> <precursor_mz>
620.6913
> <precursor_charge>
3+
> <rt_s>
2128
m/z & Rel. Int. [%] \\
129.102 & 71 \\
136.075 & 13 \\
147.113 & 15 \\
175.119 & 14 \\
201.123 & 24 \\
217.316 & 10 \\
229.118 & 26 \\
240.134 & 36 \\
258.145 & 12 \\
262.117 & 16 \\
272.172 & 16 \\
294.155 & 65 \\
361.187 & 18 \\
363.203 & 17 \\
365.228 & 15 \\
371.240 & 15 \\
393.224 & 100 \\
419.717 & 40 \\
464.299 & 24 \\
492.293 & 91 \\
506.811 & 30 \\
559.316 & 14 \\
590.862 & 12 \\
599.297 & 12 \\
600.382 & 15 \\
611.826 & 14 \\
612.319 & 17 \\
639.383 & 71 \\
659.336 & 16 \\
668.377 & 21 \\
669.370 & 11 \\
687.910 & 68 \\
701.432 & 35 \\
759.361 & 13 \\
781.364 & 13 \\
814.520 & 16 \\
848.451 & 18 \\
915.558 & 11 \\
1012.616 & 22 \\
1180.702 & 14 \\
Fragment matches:
mz,ion
175.119,y(1) +R
371.240,y(3) +PV
600.382,y(5) +TK
701.432,y(6) +T
814.520,y(7) +I
915.558,y(8) +T
1012.616,y(9) +P
506.811,y(9)(2+)
1180.702,y(11) +PA
590.862,y(11)(2+)
639.383,y(12)(2+) +P
687.910,y(13)(2+) +P
229.118,b(2) +VE
848.451,b(8)
201.123,a(2)
363.203,int(PPPA)
Best candidate: VEEKPPPAPTITTKPVR
Conf.: almost certain, 99%
Other possibilities: none in contention
Chemical formula: C84H142N22O25
Error: +0.2 ppm
Cleavages seen: 11 of 16
Protein's organism: Mus musculus
Order taken from the database: V1-E2, E3-K4, P7-A8, T13-K14, P15-V16

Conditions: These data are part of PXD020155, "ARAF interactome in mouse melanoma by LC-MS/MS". The specimen is from Mus musculus. Proteins were proteolysed with trypsin. Tandem mass spectra were obtained on Q Exactive HF-X by means of HCD fragmentation.